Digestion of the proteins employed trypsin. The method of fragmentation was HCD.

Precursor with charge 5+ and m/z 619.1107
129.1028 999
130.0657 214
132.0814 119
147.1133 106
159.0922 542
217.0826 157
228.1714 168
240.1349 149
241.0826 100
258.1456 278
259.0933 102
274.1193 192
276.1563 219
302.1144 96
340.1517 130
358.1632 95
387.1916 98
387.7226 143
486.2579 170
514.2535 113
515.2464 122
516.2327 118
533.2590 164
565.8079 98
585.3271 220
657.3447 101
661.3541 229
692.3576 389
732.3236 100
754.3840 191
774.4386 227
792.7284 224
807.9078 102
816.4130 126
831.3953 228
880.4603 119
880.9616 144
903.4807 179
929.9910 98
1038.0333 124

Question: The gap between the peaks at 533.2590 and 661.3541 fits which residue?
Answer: Between the peaks lies a gap of 128.0951, matching lysine (K), for which the residue mass is 128.0950.

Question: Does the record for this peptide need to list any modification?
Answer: Negative.

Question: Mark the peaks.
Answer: 129.1028 -> y1-H2O, 159.0922 -> Imm-W, 692.3576 -> y17³⁺, 258.1456 -> y2-H2O, 661.3541 -> y5, 831.3953 -> b7, 774.4386 -> y6, 792.7284 -> y19³⁺, 585.3271 -> b5, 276.1563 -> y2, 274.1193 -> int. WS, 754.3840 -> y18³⁺, 903.4807 -> y7, 486.2579 -> b4, 228.1714 -> b2, 533.2590 -> y4, 217.0826 -> int. SE, 880.9616 -> y14²⁺ isotope, 387.7226 -> y6²⁺, 340.1517 -> int. EEV-H2O, 816.4130 -> y13²⁺, 1038.0333 -> y17²⁺, 515.2464 -> y4-H2O, 880.4603 -> y14²⁺, 516.2327 -> y4-NH3, 147.1133 -> y1, 259.0933 -> int. EE, 241.0826 -> int. EE-H2O, 387.1916 -> y3-H2O, 565.8079 -> y9²⁺, 929.9910 -> y15²⁺, 302.1144 -> int. DW, 358.1632 -> int. EEV

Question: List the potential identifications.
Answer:
  VKEEVMDWSEVKEEKDNLEIKQEEK | 99%

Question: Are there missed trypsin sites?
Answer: n = 4; after K2, K12, K15 and K21.